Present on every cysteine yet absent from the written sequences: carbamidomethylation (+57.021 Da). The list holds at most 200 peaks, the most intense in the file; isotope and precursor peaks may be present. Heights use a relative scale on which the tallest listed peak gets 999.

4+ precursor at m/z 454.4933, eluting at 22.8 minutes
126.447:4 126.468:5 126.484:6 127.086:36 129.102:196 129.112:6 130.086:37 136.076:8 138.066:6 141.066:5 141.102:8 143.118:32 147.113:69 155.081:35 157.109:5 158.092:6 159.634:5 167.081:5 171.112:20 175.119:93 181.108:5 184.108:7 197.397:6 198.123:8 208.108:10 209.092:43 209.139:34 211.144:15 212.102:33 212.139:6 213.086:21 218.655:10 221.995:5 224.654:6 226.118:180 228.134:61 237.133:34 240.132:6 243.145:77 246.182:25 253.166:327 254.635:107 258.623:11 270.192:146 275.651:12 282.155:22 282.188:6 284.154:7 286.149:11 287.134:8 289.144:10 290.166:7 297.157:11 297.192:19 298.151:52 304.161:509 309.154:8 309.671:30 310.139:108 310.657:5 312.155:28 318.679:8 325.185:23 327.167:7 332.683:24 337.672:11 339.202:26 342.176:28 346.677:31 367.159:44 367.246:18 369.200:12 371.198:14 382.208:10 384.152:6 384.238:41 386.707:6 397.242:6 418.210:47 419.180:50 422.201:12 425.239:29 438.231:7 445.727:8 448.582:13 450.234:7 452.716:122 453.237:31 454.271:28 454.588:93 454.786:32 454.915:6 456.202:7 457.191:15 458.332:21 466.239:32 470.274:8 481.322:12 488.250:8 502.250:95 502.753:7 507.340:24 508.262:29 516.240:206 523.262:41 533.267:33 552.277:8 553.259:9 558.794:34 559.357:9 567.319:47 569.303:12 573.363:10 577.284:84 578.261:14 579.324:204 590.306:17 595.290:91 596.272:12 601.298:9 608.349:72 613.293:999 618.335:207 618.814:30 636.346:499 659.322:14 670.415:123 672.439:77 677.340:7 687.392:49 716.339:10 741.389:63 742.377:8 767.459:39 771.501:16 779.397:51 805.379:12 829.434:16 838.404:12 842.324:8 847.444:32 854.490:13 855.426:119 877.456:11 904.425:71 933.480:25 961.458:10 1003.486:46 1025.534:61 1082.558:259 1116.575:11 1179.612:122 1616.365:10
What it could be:
- IRPPDGPGGLNKPPDER - 0.99
PTMs: none
Elemental formula: C78H127N25O25
Theoretical neutral mass: 1813.9435 Da
Intensity explained: 62%
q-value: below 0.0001
From protein: Chromosome transmission fidelity protein 4 (SMACR_00006, A0A8S8ZKU1)
Residues: 92-108
Organism: Sordaria macrospora
Neutral mass: 1813.944 Da
Order not shown by the fragments: I1-R2, P4-D5, P14-D15
Ion assignments: 613.293 [y_5], 304.161 [y_2], 636.346 [b_6], 253.166 [b_2-NH3], 1082.558 [y_10], 618.335 [b_6-H2O], 516.240 [y_4], 579.324 [b_5], 270.192 [b_2], 1179.612 [y_11], 855.426 [y_7], 310.139 [internal PPD], 175.119 [y_1], 243.145 [internal NK], 608.349 [a_6], 741.389 [y_6], 228.134 [internal LN], 1025.534 [y_9], 367.159 [internal PPDG], 127.086 [b_2-NH3^2+], 155.081 [internal GP], 533.267 [y_10-NH3^2+], 212.102 [internal GPG], 466.239 [internal RPPD], 143.118 [internal GL-CO], 847.444 [b_9], 309.671 [b_6-H2O^2+], 618.814 [y_12^2+], 342.176 [internal GGLN], 325.185 [internal PGGL], 213.086 [internal PD], 171.112 [internal GL], 367.246 [b_3], 590.306 [y_11^2+], 829.434 [b_9-H2O], 371.198 [y_6^2+], 596.272 [y_5-NH3], 838.404 [y_7-NH3], 286.149 [y_2-H2O], 258.623 [y_4^2+], 716.339 [y_14-NH3^2+], 287.134 [y_2-NH3], 318.679 [b_6^2+], 438.231 [internal KPPD], 290.166 [b_5^2+], 450.234 [precursor-NH3^4+], 386.707 [b_8-H2O^2+], 129.112 [immonium R], 158.092 [y_1-NH3], 157.109 [y_1-H2O]
Probably co-isolated: HRVDSPPDVLVK, 3+, precursor 454.59. Ions: 147.113 [y_1], 246.182 [y_2], 458.332 [y_4], 508.262 [b_4], 573.363 [y_5], 595.290 [b_5], 670.415 [y_6], 904.425 [b_8], 1116.575 [b_10]

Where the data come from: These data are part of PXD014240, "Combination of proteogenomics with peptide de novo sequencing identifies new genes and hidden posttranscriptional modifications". Material from Sordaria macrospora was analysed. The sample: strain: R19027 (wild type); genotype: wild type; genome: PRJNA391581; material: mycelium; time: 7 days; medium: BMM liquid medium; method: trypsin digestion, pH 8. enzyme=trypsin.